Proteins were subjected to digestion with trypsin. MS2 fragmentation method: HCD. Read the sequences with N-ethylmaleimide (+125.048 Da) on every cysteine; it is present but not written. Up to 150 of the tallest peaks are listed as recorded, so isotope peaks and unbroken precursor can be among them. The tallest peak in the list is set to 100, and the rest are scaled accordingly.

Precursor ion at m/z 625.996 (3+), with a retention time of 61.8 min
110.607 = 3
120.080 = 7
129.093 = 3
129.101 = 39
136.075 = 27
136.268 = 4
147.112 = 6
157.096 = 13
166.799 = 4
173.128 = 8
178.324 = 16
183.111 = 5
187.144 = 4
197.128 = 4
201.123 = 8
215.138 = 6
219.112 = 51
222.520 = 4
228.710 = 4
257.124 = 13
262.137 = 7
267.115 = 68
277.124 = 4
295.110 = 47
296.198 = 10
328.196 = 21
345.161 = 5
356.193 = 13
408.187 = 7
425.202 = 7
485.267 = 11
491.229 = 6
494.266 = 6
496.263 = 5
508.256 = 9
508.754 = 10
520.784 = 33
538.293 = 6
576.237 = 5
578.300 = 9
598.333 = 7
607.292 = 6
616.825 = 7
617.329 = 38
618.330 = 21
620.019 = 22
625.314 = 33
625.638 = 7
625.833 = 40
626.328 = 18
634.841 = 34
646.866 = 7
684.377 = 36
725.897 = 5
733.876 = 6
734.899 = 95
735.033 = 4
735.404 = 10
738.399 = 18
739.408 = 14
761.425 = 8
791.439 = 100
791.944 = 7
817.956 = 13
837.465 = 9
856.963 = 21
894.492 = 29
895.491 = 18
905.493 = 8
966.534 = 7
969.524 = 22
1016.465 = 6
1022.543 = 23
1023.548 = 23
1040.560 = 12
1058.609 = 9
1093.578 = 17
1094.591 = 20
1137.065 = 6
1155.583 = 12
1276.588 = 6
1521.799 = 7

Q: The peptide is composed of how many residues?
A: Peptide length = 16 residues.

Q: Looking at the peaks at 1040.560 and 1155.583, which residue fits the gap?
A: The spacing comes out at 115.023. That corresponds to aspartate (D), residue mass 115.027.

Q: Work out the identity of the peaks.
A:
- imm. F, 120.080
- y1-H2O, 129.101
- imm. Y, 136.075
- y1, 147.112
- internal TV-CO, 173.128
- internal TV-H2O, 183.111
- internal IT-CO, 187.144
- internal IT-H2O, 197.128
- internal TV, 201.123
- internal IT, 215.138
- a2, 267.115
- b2, 295.110
- b3, 408.187
- y8²⁺, 485.267
- b4-H2O, 491.229
- y9²⁺, 520.784
- y10²⁺, 578.300
- y11²⁺, 634.841
- y12²⁺, 684.377
- y13-H2O²⁺, 725.897
- y13²⁺, 734.899
- y13²⁺ 13C, 735.404
- y14²⁺, 791.439
- y14²⁺ 13C, 791.944
- y15²⁺, 856.963
- y8, 969.524
- y9-H2O, 1022.543
- y9-H2O 13C, 1023.548
- y9, 1040.560
- y10, 1155.583

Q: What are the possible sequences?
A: YMITVIDAPGHRDFIK (high, 99%)

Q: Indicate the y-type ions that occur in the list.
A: y1, y8, y9, y10, y11, y12, y13, y14 and y15.